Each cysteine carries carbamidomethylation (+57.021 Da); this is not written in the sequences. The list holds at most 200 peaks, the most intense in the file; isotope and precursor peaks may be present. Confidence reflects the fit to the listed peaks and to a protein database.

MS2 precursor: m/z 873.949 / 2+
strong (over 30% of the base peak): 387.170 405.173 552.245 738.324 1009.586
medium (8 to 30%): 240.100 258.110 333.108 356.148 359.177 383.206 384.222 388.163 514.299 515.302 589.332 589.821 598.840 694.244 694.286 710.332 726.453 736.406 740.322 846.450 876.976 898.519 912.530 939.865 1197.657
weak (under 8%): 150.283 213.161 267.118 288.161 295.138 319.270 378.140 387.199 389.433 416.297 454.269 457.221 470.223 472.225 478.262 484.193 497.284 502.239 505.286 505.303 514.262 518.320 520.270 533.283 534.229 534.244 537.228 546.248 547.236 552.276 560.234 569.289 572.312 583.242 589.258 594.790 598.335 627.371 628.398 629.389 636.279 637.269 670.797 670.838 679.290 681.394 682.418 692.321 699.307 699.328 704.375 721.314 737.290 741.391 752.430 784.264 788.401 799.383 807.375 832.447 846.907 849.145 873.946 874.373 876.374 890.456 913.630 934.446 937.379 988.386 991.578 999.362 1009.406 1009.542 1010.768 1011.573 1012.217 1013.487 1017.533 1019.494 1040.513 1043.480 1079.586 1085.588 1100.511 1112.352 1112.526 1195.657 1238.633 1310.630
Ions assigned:
213.161 → int. VI
240.100 → b3-18
258.110 → b3
383.206 → int. PWV
387.170 → b4-18
405.173 → b4
505.303 → y8^2+
514.299 → y4
534.229 → b5-18
552.245 → b5
569.289 → int. WPWV
589.332 → y9-18^2+
589.821 → y9-17^2+
598.335 → y9^2+
627.371 → y5
710.332 → a6
726.453 → y6
736.406 → y11-18^2+
738.324 → b6
912.530 → y7
991.578 → y8-18
1009.586 → y8
1195.657 → y9
Sequence: [+27.9949]-AGTFFWPWVIPLER
P(correct): 90%
Modifications: formylation on the N-terminus
Elemental formula: C88H119N19O19
Theoretical neutral mass: 1745.8930 Da
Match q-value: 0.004
Measured neutral mass: 1745.883 Da

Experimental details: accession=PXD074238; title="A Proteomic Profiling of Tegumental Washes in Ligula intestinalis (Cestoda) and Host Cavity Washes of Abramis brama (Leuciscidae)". Recorded for this sample: extract: PBS wash with protease inhibitors. The sample was digested using trypsin. Data acquired on timsTOF Pro.